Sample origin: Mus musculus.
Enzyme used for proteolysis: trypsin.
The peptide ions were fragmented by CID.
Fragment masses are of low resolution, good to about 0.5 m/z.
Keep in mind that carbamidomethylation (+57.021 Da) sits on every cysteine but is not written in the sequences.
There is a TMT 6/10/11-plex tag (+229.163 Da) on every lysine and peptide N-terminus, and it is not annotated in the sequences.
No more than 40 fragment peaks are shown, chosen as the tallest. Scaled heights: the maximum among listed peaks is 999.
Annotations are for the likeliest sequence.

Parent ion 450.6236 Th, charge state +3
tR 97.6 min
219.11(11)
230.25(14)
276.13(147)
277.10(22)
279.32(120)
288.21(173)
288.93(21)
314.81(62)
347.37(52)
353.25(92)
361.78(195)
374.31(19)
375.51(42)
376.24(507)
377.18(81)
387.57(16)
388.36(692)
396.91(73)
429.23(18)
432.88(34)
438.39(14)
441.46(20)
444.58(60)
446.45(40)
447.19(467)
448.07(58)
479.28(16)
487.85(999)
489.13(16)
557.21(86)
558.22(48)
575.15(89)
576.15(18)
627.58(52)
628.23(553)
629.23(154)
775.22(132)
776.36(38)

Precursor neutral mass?
Take the m/z, subtract 1.00728, multiply what remains by 3, and you get 1348.849 Da.

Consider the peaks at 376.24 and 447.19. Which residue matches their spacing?
The spacing of 70.95 matches alanine (A), whose residue mass is 71.04.

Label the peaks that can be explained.
b7²⁺ (487.85); b5²⁺ (388.36); b4 (628.23); y1 (376.24); y2 (447.19); y4²⁺ (361.78); y3²⁺ (288.21); b4+i (629.23); b5 (775.22); b3²⁺ or y3-H2O²⁺ (279.32); y3 (575.15); b3 (557.21); y1+i (377.18); b4²⁺ (314.81); y2+i (448.07); b5+i (776.36); y3+i (576.15)

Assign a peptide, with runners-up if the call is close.
1. LTIAFQAK: confident, 99%

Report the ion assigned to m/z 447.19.
At m/z 447.19 the ion is y2, which denotes the last 2 residues (AK), charge 1+.